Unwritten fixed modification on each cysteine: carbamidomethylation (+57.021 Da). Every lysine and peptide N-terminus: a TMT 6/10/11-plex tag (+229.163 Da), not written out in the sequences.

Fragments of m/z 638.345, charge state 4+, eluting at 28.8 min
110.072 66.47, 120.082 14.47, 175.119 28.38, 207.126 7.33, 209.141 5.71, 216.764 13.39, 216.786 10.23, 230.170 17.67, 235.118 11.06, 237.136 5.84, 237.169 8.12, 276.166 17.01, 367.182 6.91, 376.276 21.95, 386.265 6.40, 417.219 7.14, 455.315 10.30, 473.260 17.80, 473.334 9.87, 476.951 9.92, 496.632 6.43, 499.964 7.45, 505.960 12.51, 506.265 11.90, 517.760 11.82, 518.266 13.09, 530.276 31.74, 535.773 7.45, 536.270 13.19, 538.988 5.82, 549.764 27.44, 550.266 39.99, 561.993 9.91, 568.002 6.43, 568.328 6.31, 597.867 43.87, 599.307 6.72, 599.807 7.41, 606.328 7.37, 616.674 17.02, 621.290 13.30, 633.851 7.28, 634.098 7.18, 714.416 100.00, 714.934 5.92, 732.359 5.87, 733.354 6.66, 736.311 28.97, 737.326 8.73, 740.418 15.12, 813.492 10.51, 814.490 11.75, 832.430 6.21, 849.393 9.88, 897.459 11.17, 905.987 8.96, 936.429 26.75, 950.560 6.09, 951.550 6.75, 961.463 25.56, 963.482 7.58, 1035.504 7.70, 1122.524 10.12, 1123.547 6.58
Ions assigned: 175.12 [y1 +R] | 276.17 [y2 +T] | 506.27 [y4 +TE] | 621.29 [y5 +D] | 736.31 [y6 +N(deam)] | 849.39 [y7 +L] | 936.43 [y8 +S] | 1035.50 [y9 +V] | 1122.52 [y10 +S] | 905.99 [y14²⁺] | 473.26 [b2 +QD] | 530.28 [b3 +G] | 740.42 [b5 +PL] | 597.87 [b7²⁺ +PK] | 714.93 [b9²⁺ +PH] | 476.95 [b9³⁺] | 505.96 [b10³⁺ +S] | 538.99 [b11³⁺ +V] | 568.00 [b12³⁺ +S] | 897.46 [y14-NH3²⁺] | 633.85 [precursor-H2O⁴⁺] | 634.10 [precursor-NH3⁴⁺] | 207.13 [internal PH-CO] | 235.12 [internal PH] | 455.32 [internal PK] | 110.07 [Imm-H] | 230.17 [tag ion]
Suggested sequence: QDGPLPKPHSVSLN(deam)DTETR [almost certain]
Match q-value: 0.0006
From protein: Vesicle-associated membrane protein-associated protein A (Vapa, Q9Z270)
Residues: 155-173
Taxon: Rattus norvegicus
Precursor neutral mass: 2549.351 Da

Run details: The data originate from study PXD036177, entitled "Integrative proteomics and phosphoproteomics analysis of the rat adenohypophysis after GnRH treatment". In terms of species, the sample is from Rattus norvegicus. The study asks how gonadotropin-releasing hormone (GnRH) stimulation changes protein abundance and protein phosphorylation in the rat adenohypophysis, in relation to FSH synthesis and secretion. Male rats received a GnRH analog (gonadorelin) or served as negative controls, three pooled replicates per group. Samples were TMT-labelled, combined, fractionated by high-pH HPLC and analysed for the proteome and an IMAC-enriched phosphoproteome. Conditions of this sample: material: adenohypophysis; multiplexed conditions: negative control and GnRH (gonadorelin) treated. Proteolysis was carried out with trypsin. How were the spectra acquired? On Q Exactive HF, using HCD.